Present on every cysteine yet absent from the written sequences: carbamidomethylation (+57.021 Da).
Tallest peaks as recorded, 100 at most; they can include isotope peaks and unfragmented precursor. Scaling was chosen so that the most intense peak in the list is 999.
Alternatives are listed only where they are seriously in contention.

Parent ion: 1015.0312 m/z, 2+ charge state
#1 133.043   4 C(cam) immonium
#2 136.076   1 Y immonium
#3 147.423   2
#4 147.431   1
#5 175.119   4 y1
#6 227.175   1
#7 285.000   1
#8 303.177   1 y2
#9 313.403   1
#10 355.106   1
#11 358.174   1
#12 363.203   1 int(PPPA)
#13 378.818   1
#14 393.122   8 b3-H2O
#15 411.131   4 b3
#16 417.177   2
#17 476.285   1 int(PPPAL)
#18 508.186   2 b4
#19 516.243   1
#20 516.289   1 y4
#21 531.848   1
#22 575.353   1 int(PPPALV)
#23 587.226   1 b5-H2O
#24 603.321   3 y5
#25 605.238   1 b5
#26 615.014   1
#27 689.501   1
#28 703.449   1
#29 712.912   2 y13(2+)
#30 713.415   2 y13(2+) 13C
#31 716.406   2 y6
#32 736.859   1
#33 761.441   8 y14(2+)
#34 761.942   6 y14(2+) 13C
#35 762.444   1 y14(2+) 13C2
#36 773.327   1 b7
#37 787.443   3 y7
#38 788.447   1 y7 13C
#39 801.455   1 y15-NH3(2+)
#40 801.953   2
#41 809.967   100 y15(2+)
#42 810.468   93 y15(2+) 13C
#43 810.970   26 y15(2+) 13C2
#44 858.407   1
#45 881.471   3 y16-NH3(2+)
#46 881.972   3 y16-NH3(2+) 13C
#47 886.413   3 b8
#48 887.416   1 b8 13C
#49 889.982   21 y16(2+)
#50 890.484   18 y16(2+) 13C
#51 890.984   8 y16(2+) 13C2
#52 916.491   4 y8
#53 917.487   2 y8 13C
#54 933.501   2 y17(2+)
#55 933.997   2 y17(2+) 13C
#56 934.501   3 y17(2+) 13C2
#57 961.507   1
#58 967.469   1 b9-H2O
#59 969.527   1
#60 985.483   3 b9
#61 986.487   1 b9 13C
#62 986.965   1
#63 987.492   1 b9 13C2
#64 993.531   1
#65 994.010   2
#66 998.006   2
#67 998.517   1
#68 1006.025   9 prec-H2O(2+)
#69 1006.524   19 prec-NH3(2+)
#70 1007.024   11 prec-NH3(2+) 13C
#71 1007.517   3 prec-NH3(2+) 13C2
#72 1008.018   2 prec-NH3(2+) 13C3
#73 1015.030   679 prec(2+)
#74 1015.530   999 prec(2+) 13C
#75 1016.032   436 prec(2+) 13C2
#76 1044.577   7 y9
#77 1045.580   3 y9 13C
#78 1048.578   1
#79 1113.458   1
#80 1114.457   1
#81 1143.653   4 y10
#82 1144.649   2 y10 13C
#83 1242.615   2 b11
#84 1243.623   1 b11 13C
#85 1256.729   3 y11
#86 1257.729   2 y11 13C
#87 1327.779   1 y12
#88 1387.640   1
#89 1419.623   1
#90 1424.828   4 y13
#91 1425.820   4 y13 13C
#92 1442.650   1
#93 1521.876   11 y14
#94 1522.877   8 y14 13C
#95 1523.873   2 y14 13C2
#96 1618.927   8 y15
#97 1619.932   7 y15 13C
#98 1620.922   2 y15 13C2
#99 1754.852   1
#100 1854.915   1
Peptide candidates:
  YSCPPPALVKEALSNVQR: 99%
Mods: only the fixed ones
Chemical formula: C89H145N25O27S
Theoretical neutral mass: 2028.0462 Da
Cleavages seen: 16 of 17

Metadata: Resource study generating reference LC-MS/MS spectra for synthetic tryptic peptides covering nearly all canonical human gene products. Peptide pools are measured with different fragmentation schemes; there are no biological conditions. Experimental condition: run type: standard. These are HCD spectra. Origin: chemical peptide synthesis.